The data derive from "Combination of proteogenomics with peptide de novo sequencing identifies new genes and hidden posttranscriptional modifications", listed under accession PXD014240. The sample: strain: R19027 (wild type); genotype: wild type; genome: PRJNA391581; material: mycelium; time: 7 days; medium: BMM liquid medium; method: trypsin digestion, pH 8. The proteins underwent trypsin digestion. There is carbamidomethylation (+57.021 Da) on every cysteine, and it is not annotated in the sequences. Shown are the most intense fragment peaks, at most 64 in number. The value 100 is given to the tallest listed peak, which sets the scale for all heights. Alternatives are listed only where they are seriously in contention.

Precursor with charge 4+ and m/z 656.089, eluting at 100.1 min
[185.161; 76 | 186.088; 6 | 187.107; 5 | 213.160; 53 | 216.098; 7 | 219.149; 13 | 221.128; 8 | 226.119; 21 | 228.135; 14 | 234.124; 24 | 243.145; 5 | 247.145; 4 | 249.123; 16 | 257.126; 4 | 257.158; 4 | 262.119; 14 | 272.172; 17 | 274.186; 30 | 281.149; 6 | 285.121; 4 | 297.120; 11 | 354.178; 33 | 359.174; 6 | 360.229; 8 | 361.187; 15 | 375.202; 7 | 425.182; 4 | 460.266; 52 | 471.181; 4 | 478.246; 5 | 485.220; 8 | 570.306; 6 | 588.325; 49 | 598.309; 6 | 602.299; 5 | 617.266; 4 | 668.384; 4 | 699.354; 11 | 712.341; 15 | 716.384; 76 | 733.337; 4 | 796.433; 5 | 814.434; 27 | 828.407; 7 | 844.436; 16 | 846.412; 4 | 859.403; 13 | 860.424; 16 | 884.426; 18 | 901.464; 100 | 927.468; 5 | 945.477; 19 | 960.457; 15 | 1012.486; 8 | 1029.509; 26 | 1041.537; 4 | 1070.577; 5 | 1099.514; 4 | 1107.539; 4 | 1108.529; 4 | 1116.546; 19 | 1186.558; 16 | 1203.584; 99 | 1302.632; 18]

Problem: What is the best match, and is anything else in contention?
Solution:
#1 LVFTPQQMLNFVSSQGQQQWVR (high, 99%)

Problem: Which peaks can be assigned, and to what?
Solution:
185.16  a2
186.09  int. QG
187.11  int. VS
213.16  b2
216.10  int. SQ
219.15  int. VF-28
221.13  int. FT-28
226.12  int. PQ
228.14  int. LN
234.12  int. NF-28
247.15  int. VF
249.12  int. FT
257.13  int. QQ
257.16  y2-17
262.12  int. NF
274.19  y2
354.18  int. PQQ
359.17  int. MLN
360.23  b3
361.19  int. NFV
375.20  int. LNF
460.27  y3
485.22  int. PQQM
588.33  y4
602.30  y10^2
668.38  b6-18
699.35  y5-17
712.34  int. PQQMLN
716.38  y5
796.43  b7-18
814.43  b7
844.44  y6
884.43  y7-17
901.46  y7
927.47  b8-18
945.48  b8
1012.49  y8-17
1029.51  y8
1041.54  b9-17
1099.51  y9-17
1116.55  y9
1186.56  y10-17
1203.58  y10
1302.63  y11

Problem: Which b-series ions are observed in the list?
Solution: b2, b3, b7 and b8.